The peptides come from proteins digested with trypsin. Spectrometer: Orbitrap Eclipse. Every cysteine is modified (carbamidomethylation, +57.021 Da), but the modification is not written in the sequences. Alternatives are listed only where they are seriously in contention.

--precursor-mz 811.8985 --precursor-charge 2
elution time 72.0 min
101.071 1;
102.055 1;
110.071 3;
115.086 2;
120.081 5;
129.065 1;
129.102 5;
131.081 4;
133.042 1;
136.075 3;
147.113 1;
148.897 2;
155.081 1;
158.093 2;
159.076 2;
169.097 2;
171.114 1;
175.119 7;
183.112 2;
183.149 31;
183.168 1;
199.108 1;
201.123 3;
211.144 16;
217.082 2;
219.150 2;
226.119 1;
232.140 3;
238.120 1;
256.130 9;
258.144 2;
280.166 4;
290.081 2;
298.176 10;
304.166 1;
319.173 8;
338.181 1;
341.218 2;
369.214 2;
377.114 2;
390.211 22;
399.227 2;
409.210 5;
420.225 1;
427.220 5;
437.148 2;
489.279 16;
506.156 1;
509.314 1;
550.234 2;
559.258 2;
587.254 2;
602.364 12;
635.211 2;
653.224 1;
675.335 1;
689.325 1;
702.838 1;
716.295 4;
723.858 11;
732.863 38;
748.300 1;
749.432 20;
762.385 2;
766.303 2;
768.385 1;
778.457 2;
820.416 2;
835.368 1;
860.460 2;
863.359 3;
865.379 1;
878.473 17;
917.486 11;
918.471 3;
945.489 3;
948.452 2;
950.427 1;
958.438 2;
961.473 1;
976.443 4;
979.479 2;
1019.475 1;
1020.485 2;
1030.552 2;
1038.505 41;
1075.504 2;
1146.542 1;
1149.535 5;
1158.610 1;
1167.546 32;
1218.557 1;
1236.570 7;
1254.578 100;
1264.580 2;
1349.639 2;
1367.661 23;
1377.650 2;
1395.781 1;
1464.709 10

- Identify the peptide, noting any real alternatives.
  SAPLSECEFLVASGR
How sure: secure, 99%

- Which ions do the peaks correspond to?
  1254.58 -> y11+; 1038.51 -> y9+; 732.86 -> y13++; 1167.55 -> y10+; 183.15 -> int PL-CO; 1367.66 -> y12+; 390.21 -> y4+; 749.43 -> y7+; 878.47 -> y8+; 211.14 -> int PL; 489.28 -> y5+; 602.36 -> y6+; 723.86 -> y13-H2O++; 1464.71 -> y13+; 298.18 -> int PLS; 256.13 -> b3+; 319.17 -> y3+; 175.12 -> y1+; 1236.57 -> y11-H2O+; 120.08 -> imm. F; 427.22 -> int PLSE; 1149.54 -> y10-H2O+; 280.17 -> int PLS-H2O; 131.08 -> a2+; 716.30 -> int PLSECE; 201.12 -> int LS; 232.14 -> y2+; 290.08 -> int EC; 341.22 -> a4+; 217.08 -> int SE; 159.08 -> b2+; 169.10 -> int AP; 158.09 -> y1-NH3+; 587.25 -> int PLSEC; 437.15 -> int CEF; 550.23 -> int CEFL; 1020.49 -> y9-H2O+; 369.21 -> b4+; 183.11 -> int LS-H2O; 860.46 -> y8-H2O+; 377.11 -> int SEC; 258.14 -> int VAS; 768.39 -> y14++; 238.12 -> b3-H2O+; 133.04 -> imm. C(cam); 102.06 -> imm. E; 171.11 -> int VA; 675.34 -> y12-H2O++; 506.16 -> int SECE

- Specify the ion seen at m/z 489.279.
  At m/z 489.279: y5+, corresponding to the last 5 residues (VASGR), charge 1+.

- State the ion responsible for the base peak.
  The ion observed at m/z 1254.578 is y11+. It represents the last 11 residues (SECEFLVASGR), charge 1+.

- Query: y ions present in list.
  y1, y2, y3, y4, y5, y6, y7, y8, y9, y10, y11, y12, y13 and y14.